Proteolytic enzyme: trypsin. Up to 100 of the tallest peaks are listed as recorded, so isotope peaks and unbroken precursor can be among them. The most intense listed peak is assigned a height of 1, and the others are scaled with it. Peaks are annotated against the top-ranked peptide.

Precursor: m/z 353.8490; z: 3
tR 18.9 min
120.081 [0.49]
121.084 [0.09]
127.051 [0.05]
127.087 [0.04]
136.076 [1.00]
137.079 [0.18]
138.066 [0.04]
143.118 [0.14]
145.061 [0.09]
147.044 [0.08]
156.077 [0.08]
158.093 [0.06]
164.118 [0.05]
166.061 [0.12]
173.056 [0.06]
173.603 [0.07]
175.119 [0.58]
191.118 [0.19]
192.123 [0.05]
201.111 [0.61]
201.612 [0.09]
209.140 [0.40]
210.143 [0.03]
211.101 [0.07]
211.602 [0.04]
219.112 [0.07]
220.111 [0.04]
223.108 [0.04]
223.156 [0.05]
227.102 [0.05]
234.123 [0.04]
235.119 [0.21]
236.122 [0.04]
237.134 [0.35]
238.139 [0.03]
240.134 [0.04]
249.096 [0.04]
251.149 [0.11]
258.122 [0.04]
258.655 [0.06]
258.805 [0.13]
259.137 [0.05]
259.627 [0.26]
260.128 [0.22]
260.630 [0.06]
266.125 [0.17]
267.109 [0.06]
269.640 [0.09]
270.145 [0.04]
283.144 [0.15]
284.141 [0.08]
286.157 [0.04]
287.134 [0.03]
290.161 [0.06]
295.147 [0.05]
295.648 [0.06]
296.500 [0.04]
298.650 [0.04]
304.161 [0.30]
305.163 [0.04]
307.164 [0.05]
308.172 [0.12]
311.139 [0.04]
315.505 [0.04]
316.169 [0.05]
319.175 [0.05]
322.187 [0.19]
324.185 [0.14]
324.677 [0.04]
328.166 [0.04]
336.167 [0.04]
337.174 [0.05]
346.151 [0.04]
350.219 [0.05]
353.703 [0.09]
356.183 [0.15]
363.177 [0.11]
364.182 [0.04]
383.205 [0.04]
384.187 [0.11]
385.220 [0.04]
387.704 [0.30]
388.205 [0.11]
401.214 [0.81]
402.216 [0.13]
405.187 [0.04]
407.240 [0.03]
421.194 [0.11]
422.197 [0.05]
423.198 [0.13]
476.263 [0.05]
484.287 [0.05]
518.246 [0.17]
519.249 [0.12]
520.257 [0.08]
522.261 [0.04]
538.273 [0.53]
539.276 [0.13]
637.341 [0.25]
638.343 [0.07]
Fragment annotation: 175.119 [y1 +R] | 304.161 [y2 +E] | 401.214 [y3 +P] | 201.111 [y3++] | 538.273 [y4 +H] | 269.640 [y4++] | 637.341 [y5 +V] | 319.175 [y5++] | 387.704 [y6++ +H] | 258.805 [y6+++] | 296.500 [y7+++ +L] | 315.505 [y8+++ +G] | 173.056 [b2 +DG] | 423.198 [b4 +LH] | 158.093 [y1-NH3] | 287.134 [y2-NH3] | 383.205 [y3-H2O] | 384.187 [y3-NH3] | 405.187 [b4-H2O] | 145.061 [a2] | 308.172 [int. GLH] | 350.219 [int. LHV] | 407.240 [int. GLHV] | 201.612 [y3++ iso1] | 259.137 [y6+++ iso1] | 270.145 [y4++ iso1] | 305.163 [y2 iso1] | 388.205 [y6++ iso1] | 402.216 [y3 iso1] | 539.276 [y4 iso1] | 638.343 [y5 iso1]
ID: DGLHVHPER [very strong, 99%]
Modifications: none | Molecular formula: C45H70N16O14 | Monoisotopic mass: 1058.5257 Da | Precursor mass error: -0.5 ppm | Intensity explained: 41% | Bonds covered: 8 of 8 | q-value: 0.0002 | Protein: Cilia- and flagella-associated protein 52 (PTSG_08270, F2UIH6) | Position in protein: 18-26 | Measured neutral mass: 1058.525 Da | Order taken from the database: none